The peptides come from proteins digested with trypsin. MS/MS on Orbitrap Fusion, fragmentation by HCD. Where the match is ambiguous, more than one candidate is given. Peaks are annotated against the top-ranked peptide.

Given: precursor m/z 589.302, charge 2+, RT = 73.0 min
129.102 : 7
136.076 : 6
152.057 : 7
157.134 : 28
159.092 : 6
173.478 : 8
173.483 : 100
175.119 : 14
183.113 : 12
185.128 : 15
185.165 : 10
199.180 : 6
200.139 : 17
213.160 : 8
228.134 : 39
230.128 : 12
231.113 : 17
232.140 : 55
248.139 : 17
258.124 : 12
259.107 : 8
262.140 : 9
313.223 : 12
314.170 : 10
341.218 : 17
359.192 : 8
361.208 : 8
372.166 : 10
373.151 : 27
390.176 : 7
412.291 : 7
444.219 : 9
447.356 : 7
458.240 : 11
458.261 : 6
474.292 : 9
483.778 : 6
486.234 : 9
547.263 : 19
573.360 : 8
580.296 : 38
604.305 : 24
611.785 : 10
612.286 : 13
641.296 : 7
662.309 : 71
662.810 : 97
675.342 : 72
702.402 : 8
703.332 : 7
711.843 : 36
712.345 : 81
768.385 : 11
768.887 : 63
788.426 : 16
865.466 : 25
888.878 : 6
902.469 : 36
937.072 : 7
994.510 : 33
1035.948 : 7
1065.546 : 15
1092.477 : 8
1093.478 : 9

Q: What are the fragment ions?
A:
175.12,y(1) +R
604.31,y(5)
675.34,y(6) +A
788.43,y(7) +I
902.47,y(8) +N
390.18,b(3) +QFN
258.12,b(2)-18
259.11,b(2)-17
372.17,b(3)-18
373.15,b(3)-17
486.23,b(4)-17
248.14,a(2)
580.30,p-18^2

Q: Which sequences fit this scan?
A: QFNIASLNDR
Assignment confidence: confident
Probably co-isolated: LAEYEVLVDK [z=2] - b(2) 185.13, y(2) 262.14, b(3) 314.17, y(3) 361.21, y(4) 474.29, y(5) 573.36, y(6) 702.40, y(7) 865.47, y(8) 994.51, y(9) 1065.55